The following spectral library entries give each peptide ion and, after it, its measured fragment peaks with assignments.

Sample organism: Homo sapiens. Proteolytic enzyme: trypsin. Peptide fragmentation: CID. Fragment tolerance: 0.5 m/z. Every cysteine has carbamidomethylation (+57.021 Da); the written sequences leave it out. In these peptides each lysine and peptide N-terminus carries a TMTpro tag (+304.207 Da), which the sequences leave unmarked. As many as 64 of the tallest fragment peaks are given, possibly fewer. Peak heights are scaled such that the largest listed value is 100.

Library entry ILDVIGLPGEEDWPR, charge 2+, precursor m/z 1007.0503
390.30 (11) "a(1)", 418.34 (25) "b(1)", 458.22 (40) "y(3)", 459.21 (17) "y(3) iso1", 531.36 (12) "b(2)", 646.42 (72) "b(3)", 647.40 (29) "b(3) iso1", 702.33 (8) "y(5)",
745.54 (42) "b(4)", 746.48 (26) "b(4) iso1", 858.59 (43) "b(5)", 859.55 (29) "b(5) iso1", 873.03 (23), 915.60 (45) "b(6)", 916.56 (40), 930.74 (14),
932.99 (11), 937.50 (9), 941.39 (9), 941.94 (9), 945.46 (8), 967.52 (12) "y(8)-H2O", 969.57 (9), 971.44 (12),
971.90 (9), 980.99 (10), 984.05 (8), 985.47 (74) "y(8)", 986.47 (91), 987.42 (15), 987.76 (10), 989.42 (16),
995.07 (44), 1028.69 (40) "b(7)", 1029.65 (45), 1099.54 (14), 1116.41 (100), 1117.20 (18), 1119.09 (10), 1119.52 (17),
1155.57 (35) "y(10)", 1156.54 (58), 1157.56 (15), 1212.40 (12), 1212.87 (21), 1268.64 (15) "y(11)", 1269.60 (39), 1270.55 (9),
1367.72 (29) "y(12)", 1368.73 (69), 1369.68 (16), 1483.70 (27), 1555.84 (16) "b(12)", 1556.83 (43), 1595.77 (10) "y(14)", 1596.80 (48),
1597.81 (11), 1742.88 (10), 1852.93 (9), 1853.93 (16), 1856.94 (15), 1857.91 (20), 1858.95 (25), 1859.88 (19)
Probability correct: 0.99

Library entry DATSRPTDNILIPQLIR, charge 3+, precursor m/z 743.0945
255.11 (10), 339.21 (8), 418.21 (10) "b(5)++", 418.72 (7), 420.21 (24) "b(1)", 436.17 (7), 574.75 (100) "b(8)++", 575.30 (76),
609.32 (9) "y(5)-NH3", 626.41 (29) "y(5)", 627.37 (14) "y(5) iso1", 631.85 (11) "b(9)++", 632.34 (11), 674.25 (7), 688.33 (14) "b(10)++", 688.85 (7),
699.43 (17), 721.92 (7), 723.29 (8), 725.41 (30), 726.48 (11), 727.75 (15), 728.11 (7), 728.57 (15),
729.00 (9), 729.37 (12), 730.85 (7), 801.37 (37) "b(12)++", 801.89 (34), 802.38 (9), 818.40 (12) "y(14)++ or b(5)-NH3", 852.61 (20) "y(7)",
853.57 (15), 895.93 (8), 904.49 (28) "y(16)++ or a(6)", 904.97 (63), 905.49 (33), 913.93 (7) "b(14)++", 914.43 (11), 965.60 (8) "y(8)",
992.45 (8), 993.49 (8), 999.54 (7), 1000.02 (8), 1025.95 (8), 1027.04 (11), 1027.53 (11) "b(16)++", 1028.00 (14),
1033.55 (10) "b(7)", 1034.02 (33), 1034.52 (62), 1035.05 (43), 1035.54 (43), 1036.02 (63), 1036.53 (81), 1037.02 (88),
1037.55 (62), 1038.05 (13), 1050.53 (7), 1079.72 (74) "y(9)", 1080.67 (66), 1081.72 (18), 1392.82 (11) "y(12)", 1393.81 (14)
Probability correct: 0.99

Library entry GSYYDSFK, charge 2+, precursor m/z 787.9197
305.28 (4), 362.27 (6) "b(1)", 449.24 (7) "b(2)", 451.34 (23) "y(1)", 452.34 (2) "y(1) iso1", 584.35 (6) "a(3)", 594.39 (3) "b(3)-H2O", 598.40 (10) "y(2)",
612.36 (12) "b(3)", 673.30 (3), 678.95 (4), 684.40 (3), 684.99 (2), 685.42 (100) "y(3)", 686.35 (13) "y(3) iso1", 686.89 (3),
747.34 (4), 755.87 (7), 756.76 (2), 759.68 (2), 766.49 (5), 769.89 (3), 770.38 (5), 773.42 (3),
775.37 (16) "b(4)", 776.26 (3) "b(4) iso1", 778.85 (25) "p-H2O++", 779.40 (9), 800.41 (10) "y(4)", 890.08 (5), 890.45 (99) "b(5)", 891.42 (23) "b(5) iso1",
963.46 (14) "y(5)", 964.55 (3) "y(5) iso1", 977.39 (9) "b(6)", 978.39 (2) "b(6) iso1", 1096.50 (4) "a(7)", 1106.51 (7) "b(7)-H2O", 1124.52 (17) "b(7)", 1125.49 (4) "b(7) iso1",
1126.50 (9) "y(6)", 1142.51 (3), 1213.66 (8) "y(7)", 1214.63 (2) "y(7) iso1", 1270.61 (8), 1342.66 (4), 1343.66 (3), 1345.68 (18),
1346.66 (4), 1399.64 (2), 1400.71 (4), 1401.62 (4), 1402.68 (6), 1413.71 (16), 1414.70 (29), 1415.72 (21),
1416.70 (16), 1417.72 (32), 1418.71 (40), 1419.35 (4), 1419.71 (67), 1420.70 (70), 1421.68 (13), 1448.71 (2)
Probability correct: 0.99